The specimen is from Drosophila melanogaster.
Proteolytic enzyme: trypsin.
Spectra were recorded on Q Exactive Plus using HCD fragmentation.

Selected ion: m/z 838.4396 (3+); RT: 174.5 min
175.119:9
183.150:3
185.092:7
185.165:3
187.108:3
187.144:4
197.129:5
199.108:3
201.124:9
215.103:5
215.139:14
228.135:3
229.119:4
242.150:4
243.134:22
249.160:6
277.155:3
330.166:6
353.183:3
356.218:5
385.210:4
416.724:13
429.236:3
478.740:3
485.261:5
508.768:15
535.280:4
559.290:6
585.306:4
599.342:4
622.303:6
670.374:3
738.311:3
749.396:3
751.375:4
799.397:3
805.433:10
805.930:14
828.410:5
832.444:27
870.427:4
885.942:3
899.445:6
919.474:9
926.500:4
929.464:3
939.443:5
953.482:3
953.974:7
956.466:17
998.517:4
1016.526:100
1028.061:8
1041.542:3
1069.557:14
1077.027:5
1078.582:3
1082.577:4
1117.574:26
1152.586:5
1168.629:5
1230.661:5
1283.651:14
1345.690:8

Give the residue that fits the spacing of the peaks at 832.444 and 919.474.
Between the peaks lies a gap of 87.030, matching serine (S), for which the residue mass is 87.032.

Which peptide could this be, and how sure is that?
LELESQQAGIVDITPSPLSSTAEK (99%)

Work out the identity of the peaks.
185.092 [internal PS], 187.108 [internal VD-CO], 199.108 [internal TP], 201.124 [internal LS], 215.103 [internal VD], 215.139 [a2], 229.119 [internal DI], 242.150 [internal AGI], 243.134 [b2], 330.166 [y3-NH3], 356.218 [b3], 385.210 [internal GIVD], 416.724 [y8 2+], 429.236 [internal VDIT], 485.261 [b4], 508.768 [y10 2+], 559.290 [y11 2+], 622.303 [y6], 828.410 [b7], 832.444 [y8], 899.445 [b8], 919.474 [y9], 939.443 [b9-NH3], 956.466 [b9], 998.517 [y10-H2O], 1016.526 [y10], 1069.557 [b10], 1117.574 [y11], 1168.629 [b11], 1230.661 [y12], 1283.651 [b12], 1345.690 [y13]

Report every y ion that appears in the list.
y6, y8, y9, y10, y11, y12 and y13.

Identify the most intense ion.
The ion at m/z 1016.526 is y10, corresponding to the last 10 residues (PSPLSSTAEK), charge 1+.

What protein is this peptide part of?
205 kDa microtubule-associated protein (Map205, P23226), residues 501 to 524.